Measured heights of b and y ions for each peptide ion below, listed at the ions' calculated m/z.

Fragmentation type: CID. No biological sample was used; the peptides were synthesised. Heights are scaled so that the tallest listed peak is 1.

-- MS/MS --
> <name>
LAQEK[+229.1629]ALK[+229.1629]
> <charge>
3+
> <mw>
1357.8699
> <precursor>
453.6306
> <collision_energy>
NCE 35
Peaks
1. 185.128 <0.03> b2
2. 245.184 <0.01> y2^2+
3. 313.187 <0.06> b3
4. 376.276 <1.00> y1
5. 400.247 <0.58> b5^2+
6. 435.766 <0.60> b6^2+
7. 442.230 <0.22> b4
8. 459.331 <0.18> y4^2+
9. 489.360 <0.64> y2
10. 492.308 <0.57> b7^2+
11. 523.852 <0.31> y5^2+
12. 560.397 <0.50> y3
13. 587.882 <0.27> y6^2+
14. 623.400 <0.03> y7^2+

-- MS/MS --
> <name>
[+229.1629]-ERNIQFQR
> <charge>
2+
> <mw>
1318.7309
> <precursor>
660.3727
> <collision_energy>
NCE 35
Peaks
1. 359.213 <0.08> b1
2. 435.753 <0.03> b5^2+
3. 450.246 <0.05> y3
4. 481.270 <0.28> y7^2+
5. 509.288 <0.05> b6^2+
6. 515.314 <0.08> b2
7. 573.317 <0.28> b7^2+
8. 578.305 <0.13> y4
9. 629.357 <1.00> b3
10. 691.389 <0.05> y5
11. 742.441 <0.03> b4
12. 805.432 <0.10> y6
13. 870.500 <0.05> b5
14. 961.533 <0.05> y7
15. 1017.568 <0.08> b6
16. 1145.626 <0.21> b7

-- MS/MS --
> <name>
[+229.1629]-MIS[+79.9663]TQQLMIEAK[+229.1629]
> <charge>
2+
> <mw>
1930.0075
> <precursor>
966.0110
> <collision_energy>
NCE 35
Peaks
1. 361.211 <0.18> b1
2. 376.276 <0.57> y1
3. 447.313 <0.28> y2
4. 474.295 <0.29> b2
5. 531.315 <0.02> y7^2+
6. 576.355 <0.27> y3
7. 595.344 <0.01> y8^2+
8. 641.293 <0.03> b3
9. 645.868 <0.03> y9^2+
10. 689.440 <0.41> y4
11. 729.367 <0.04> y10^2+
12. 742.341 <0.05> b4
13. 785.909 <0.07> y11^2+
14. 820.480 <0.37> y5
15. 870.399 <0.19> b5
16. 933.564 <1.00> y6
17. 998.458 <0.12> b6
18. 1061.623 <0.20> y7
19. 1111.542 <0.10> b7
20. 1189.681 <0.13> y8
21. 1242.583 <0.12> b8
22. 1290.729 <0.42> y9
23. 1355.667 <0.17> b9
24. 1457.727 <0.16> y10
25. 1484.709 <0.09> b10
26. 1555.746 <0.13> b11
27. 1570.811 <0.02> y11

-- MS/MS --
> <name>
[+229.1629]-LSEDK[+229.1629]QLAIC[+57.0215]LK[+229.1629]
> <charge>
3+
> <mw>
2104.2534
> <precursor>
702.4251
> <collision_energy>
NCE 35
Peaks
1. 325.199 <0.02> y3^2+
2. 343.254 <0.05> b1
3. 376.276 <0.17> y1
4. 430.286 <0.02> b2
5. 489.360 <0.18> y2
6. 516.310 <0.12> b5^2+
7. 559.329 <0.09> b3
8. 580.340 <0.38> b6^2+
9. 636.882 <0.59> b7^2+
10. 649.390 <0.43> y3
11. 672.400 <0.53> b8^2+
12. 674.356 <0.67> b4
13. 716.460 <1.00> y8^2+
14. 728.942 <0.34> b9^2+
15. 762.474 <0.30> y4
16. 773.973 <0.08> y9^2+
17. 808.958 <0.21> b10^2+
18. 833.512 <0.30> y5
19. 838.495 <0.07> y10^2+
20. 865.500 <0.09> b11^2+
21. 882.010 <0.32> y11^2+
22. 946.596 <0.13> y6
23. 1031.614 <0.02> b5
24. 1074.654 <0.04> y7
25. 1159.672 <0.02> b6
26. 1272.756 <0.03> b7
27. 1343.793 <0.03> b8
28. 1456.878 <0.02> b9

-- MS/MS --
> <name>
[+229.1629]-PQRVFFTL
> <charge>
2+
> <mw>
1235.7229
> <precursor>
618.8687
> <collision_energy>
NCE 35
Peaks
1. 233.150 <0.18> y2
2. 355.729 <0.18> b4^2+
3. 380.218 <0.03> y3
4. 429.263 <0.55> b5^2+
5. 455.282 <0.16> b2
6. 502.798 <1.00> b6^2+
7. 527.286 <0.02> y4
8. 553.321 <0.96> b7^2+
9. 611.383 <0.08> b3
10. 710.451 <0.09> b4
11. 782.456 <0.08> y6
12. 857.519 <0.28> b5
13. 910.515 <0.04> y7
14. 1004.588 <0.25> b6
15. 1105.636 <0.04> b7

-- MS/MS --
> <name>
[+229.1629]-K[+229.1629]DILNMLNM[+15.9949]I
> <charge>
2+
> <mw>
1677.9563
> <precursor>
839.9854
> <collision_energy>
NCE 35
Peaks
1. 279.137 <0.04> y2
2. 393.180 <0.08> y3
3. 521.837 <0.12> b5^2+
4. 587.428 <0.42> b1
5. 643.899 <0.35> b7^2+
6. 700.920 <0.88> b8^2+
7. 702.455 <0.50> b2
8. 751.348 <0.19> y6
9. 774.438 <1.00> b9^2+
10. 815.539 <0.08> b3
11. 928.623 <0.15> b4
12. 977.516 <0.08> y8
13. 1042.666 <0.12> b5
14. 1173.707 <0.12> b6
15. 1286.791 <0.19> b7
16. 1400.834 <0.04> b8

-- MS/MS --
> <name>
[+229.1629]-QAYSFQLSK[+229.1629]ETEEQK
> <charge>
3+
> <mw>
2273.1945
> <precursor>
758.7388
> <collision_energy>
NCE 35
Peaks
1. 275.171 <0.03> y2
2. 317.656 <0.01> y5^2+
3. 358.229 <0.08> b1
4. 404.214 <0.04> y3
5. 429.266 <0.07> b2
6. 533.257 <0.05> y4
7. 560.806 <0.08> y7^2+
8. 592.329 <0.14> b3
9. 604.322 <0.09> y8^2+
10. 634.304 <0.12> y5
11. 660.864 <0.16> y9^2+
12. 679.361 <0.24> b4
13. 724.893 <0.08> y10^2+
14. 798.428 <0.06> y11^2+
15. 820.956 <0.53> b10^2+
16. 826.430 <0.10> b5
17. 841.944 <0.04> y12^2+
18. 871.480 <0.25> b11^2+
19. 923.475 <0.05> y13^2+
20. 936.001 <0.67> b12^2+
21. 954.488 <0.16> b6
22. 958.994 <0.14> y14^2+
23. 1000.522 <1.00> b13^2+
24. 1064.552 <0.37> b14^2+
25. 1067.572 <0.09> b7
26. 1120.605 <0.03> y7
27. 1154.604 <0.05> b8
28. 1207.637 <0.07> y8
29. 1320.721 <0.02> y9

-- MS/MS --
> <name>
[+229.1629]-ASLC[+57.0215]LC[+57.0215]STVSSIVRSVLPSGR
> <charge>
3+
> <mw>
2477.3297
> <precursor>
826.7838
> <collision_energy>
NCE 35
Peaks
1. 301.207 <0.16> b1
2. 314.692 <0.02> y6^2+
3. 358.208 <0.04> y7^2+
4. 388.239 <0.16> b2
5. 416.225 <0.24> y4
6. 485.793 <0.06> y9^2+
7. 501.323 <0.14> b3
8. 529.309 <0.16> y5
9. 542.335 <0.06> y10^2+
10. 585.851 <0.06> y11^2+
11. 628.378 <0.12> y6
12. 629.367 <0.14> y12^2+
13. 661.354 <0.34> b4
14. 678.902 <0.06> y13^2+
15. 715.410 <0.40> y7
16. 729.425 <0.12> y14^2+
17. 772.941 <0.32> y15^2+
18. 774.438 <0.48> b5
19. 852.957 <0.24> y16^2+
20. 871.511 <0.06> y8
21. 882.471 <0.30> b14^2+
22. 909.499 <0.24> y17^2+
23. 925.987 <0.12> b15^2+
24. 934.469 <0.18> b6
25. 970.579 <0.08> y9
26. 975.521 <0.42> b16^2+
27. 989.514 <0.48> y18^2+
28. 1021.501 <0.16> b7
29. 1032.063 <0.90> b17^2+
30. 1046.056 <0.38> y19^2+
31. 1080.590 <0.16> b18^2+
32. 1083.663 <0.08> y10
33. 1089.572 <1.00> y20^2+
34. 1122.548 <0.36> b8
35. 1124.106 <0.78> b19^2+
36. 1152.616 <0.48> b20^2+
37. 1221.617 <0.06> b9
38. 1257.727 <0.02> y12
39. 1308.649 <0.04> b10
40. 1395.681 <0.02> b11
41. 1607.833 <0.04> b13

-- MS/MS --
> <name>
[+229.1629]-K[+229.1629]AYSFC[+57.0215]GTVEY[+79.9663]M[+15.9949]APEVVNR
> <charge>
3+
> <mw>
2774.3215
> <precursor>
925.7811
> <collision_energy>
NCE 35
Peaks
1. 289.162 <0.06> y2
2. 329.736 <0.07> b2^2+
3. 388.230 <0.20> y3
4. 392.719 <0.03> y7^2+
5. 411.268 <0.08> b3^2+
6. 454.784 <0.11> b4^2+
7. 466.237 <0.02> y8^2+
8. 487.299 <0.21> y4
9. 528.318 <0.18> b5^2+
10. 587.428 <0.21> b1
11. 608.333 <0.29> b6^2+
12. 616.341 <0.12> y5
13. 636.844 <0.15> b7^2+
14. 652.273 <0.03> y10^2+
15. 658.465 <0.09> b2
16. 687.368 <0.70> b8^2+
17. 701.807 <0.09> y11^2+
18. 713.394 <1.00> y6
19. 736.902 <0.54> b9^2+
20. 752.331 <0.12> y12^2+
21. 780.842 <0.05> y13^2+
22. 784.431 <0.43> y7
23. 801.424 <0.78> b10^2+
24. 821.529 <0.19> b3
25. 860.857 <0.29> y14^2+
26. 908.561 <0.62> b4
27. 931.467 <0.08> y8
28. 934.391 <0.05> y15^2+
29. 977.907 <0.07> y16^2+
30. 996.456 <0.38> b12^2+
31. 1031.975 <0.48> b13^2+
32. 1055.629 <0.11> b5
33. 1059.439 <0.05> y17^2+
34. 1080.501 <0.07> b14^2+
35. 1094.958 <0.08> y18^2+
36. 1145.022 <0.19> b15^2+
37. 1174.496 <0.51> y9
38. 1194.557 <0.30> b16^2+
39. 1215.660 <0.13> b6
40. 1244.091 <0.16> b17^2+
41. 1272.681 <0.09> b7
42. 1301.112 <0.12> b18^2+
43. 1303.539 <0.28> y10
44. 1373.729 <0.08> b8
45. 1402.607 <0.11> y11
46. 1472.797 <0.09> b9
47. 1503.655 <0.01> y12
48. 1560.676 <0.05> y13
49. 1601.840 <0.04> b10
50. 1844.869 <0.01> b11

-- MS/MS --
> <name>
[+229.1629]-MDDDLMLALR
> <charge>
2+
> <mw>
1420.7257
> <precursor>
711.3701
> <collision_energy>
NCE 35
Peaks
1. 288.203 <0.03> y2
2. 358.728 <0.01> y6^2+
3. 359.240 <0.04> y3
4. 361.211 <0.13> b1
5. 472.324 <0.05> y4
6. 473.755 <0.08> y8^2+
7. 476.238 <0.64> b2
8. 591.265 <1.00> b3
9. 603.365 <0.08> y5
10. 706.292 <0.45> b4
11. 716.449 <0.93> y6
12. 819.376 <0.27> b5
13. 831.476 <0.83> y7
14. 946.503 <0.53> y8
15. 950.416 <0.57> b6
16. 1061.530 <0.25> y9
17. 1063.500 <0.28> b7
18. 1134.537 <0.39> b8
19. 1247.621 <0.23> b9

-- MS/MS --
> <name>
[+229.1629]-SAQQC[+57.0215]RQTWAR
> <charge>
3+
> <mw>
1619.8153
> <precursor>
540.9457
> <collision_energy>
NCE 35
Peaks
1. 175.119 <0.16> y1
2. 246.156 <0.07> y2
3. 267.145 <0.03> y4^2+
4. 317.202 <0.07> b1
5. 331.174 <0.03> y5^2+
6. 388.239 <0.20> b2
7. 409.225 <0.05> y6^2+
8. 432.235 <0.18> y3
9. 480.748 <0.28> b6^2+
10. 489.240 <0.12> y7^2+
11. 516.298 <0.42> b3
12. 533.283 <0.27> y4
13. 544.777 <0.03> b7^2+
14. 553.270 <0.05> y8^2+
15. 595.301 <0.41> b8^2+
16. 617.299 <0.08> y9^2+
17. 644.357 <0.38> b4
18. 652.817 <0.18> y10^2+
19. 661.342 <0.31> y5
20. 688.341 <0.97> b9^2+
21. 723.859 <1.00> b10^2+
22. 804.387 <0.05> b5
23. 960.488 <0.08> b6
24. 1088.547 <0.01> b7

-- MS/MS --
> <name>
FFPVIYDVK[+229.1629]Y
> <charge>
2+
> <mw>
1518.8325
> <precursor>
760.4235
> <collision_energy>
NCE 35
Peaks
1. 295.144 <0.05> b2
2. 392.197 <0.03> b3
3. 458.753 <0.03> y5^2+
4. 491.265 <0.09> b4
5. 515.295 <0.02> y6^2+
6. 539.339 <0.29> y2
7. 604.349 <0.25> b5
8. 613.355 <1.00> y8^2+
9. 638.407 <0.13> y3
10. 669.887 <0.80> b9^2+
11. 686.889 <0.03> y9^2+
12. 753.434 <0.12> y4
13. 767.413 <0.04> b6
14. 882.440 <0.05> b7
15. 916.498 <0.47> y5
16. 981.508 <0.11> b8
17. 1029.582 <0.20> y6
18. 1128.650 <0.02> y7
19. 1225.703 <0.10> y8